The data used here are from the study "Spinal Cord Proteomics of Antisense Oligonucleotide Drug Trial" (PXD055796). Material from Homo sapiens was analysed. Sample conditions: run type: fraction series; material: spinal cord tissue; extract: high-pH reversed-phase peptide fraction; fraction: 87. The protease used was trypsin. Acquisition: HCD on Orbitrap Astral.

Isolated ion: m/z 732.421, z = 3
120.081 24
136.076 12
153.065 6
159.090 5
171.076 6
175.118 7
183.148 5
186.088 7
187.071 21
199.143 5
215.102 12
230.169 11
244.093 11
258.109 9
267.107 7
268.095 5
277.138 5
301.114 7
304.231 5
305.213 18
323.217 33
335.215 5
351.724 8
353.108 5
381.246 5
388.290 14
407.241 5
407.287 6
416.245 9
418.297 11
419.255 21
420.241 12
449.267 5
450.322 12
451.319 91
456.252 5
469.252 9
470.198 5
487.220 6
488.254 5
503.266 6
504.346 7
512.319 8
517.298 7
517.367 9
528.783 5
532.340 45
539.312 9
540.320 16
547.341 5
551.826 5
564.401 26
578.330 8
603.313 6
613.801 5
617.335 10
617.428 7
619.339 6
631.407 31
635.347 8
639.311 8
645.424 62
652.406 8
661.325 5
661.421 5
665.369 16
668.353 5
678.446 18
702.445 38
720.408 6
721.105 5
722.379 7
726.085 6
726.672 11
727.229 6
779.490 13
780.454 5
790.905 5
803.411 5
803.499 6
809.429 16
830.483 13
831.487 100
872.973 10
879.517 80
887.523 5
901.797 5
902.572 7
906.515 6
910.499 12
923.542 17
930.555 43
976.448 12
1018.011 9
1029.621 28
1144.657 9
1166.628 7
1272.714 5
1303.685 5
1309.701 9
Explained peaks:
451.319	y1 +K[TMTpro]
564.401	y2 +L
678.446	y3 +N
779.490	y4 +T
923.542	y6 +GS
1166.628	y8 +DQ
419.255	b1 +[TMTpro]-N
532.340	b2 +I
645.424	b3 +I
702.445	b4 +G
831.487	b5 +E
930.555	b6 +V
1029.621	b7 +V
1144.657	b8 +D
1272.714	b9 +Q
661.421	y3-NH3
381.246	y4-H2O++
906.515	y6-NH3
517.298	y7-H2O++
504.346	a2
617.428	a3
186.088	int QG
187.071	int GE
199.143	int VV
215.102	int VD
244.093	int DQ
301.114	int DQG
305.213	tag ion
First choice: [TMTpro]-NIIGEVVDQGSTNLK[TMTpro]
Reliability: high
Calculated mass: 2194.2454 Da
Share of listed intensity explained: 48%
Bonds covered: 13 of 14
Species: Homo sapiens
Order not fixed by the main ion series: G10-S11